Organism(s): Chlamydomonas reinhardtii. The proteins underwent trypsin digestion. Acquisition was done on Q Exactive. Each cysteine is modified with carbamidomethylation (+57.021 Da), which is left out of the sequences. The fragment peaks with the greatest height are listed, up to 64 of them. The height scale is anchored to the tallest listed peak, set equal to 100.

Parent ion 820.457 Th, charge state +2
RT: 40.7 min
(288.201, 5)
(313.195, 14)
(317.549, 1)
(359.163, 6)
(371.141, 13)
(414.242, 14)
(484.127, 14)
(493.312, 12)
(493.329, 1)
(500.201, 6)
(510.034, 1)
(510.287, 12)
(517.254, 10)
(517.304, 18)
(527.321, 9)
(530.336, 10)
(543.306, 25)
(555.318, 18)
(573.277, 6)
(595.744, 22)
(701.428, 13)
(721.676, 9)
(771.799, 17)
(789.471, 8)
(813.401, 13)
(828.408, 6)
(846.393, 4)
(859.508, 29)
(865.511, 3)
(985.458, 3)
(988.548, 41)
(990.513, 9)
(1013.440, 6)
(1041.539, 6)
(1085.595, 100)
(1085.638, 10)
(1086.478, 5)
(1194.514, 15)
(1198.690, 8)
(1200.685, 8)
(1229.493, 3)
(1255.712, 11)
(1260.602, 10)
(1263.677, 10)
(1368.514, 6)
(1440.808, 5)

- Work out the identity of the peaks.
  288.201 is y2, 701.428 is y6, 859.508 is y8, 988.548 is y9, 1085.595 is y10, 543.306 is y10++, 1198.690 is y11, 1440.808 is y13, 313.195 is b3, 555.318 is b5, 527.321 is a5

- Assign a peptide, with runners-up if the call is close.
  AQIELPEASTQALLR (prob. 99%)

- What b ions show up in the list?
  b3 and b5.

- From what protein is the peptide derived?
  ER membrane protein complex subunit 2 (CHLRE_13g579950v5, A0A2K3D0B1), residues 264 to 278.

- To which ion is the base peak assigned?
  m/z 1085.595 is assigned as y10, that is, the last 10 residues (PEASTQALLR), charge 1+.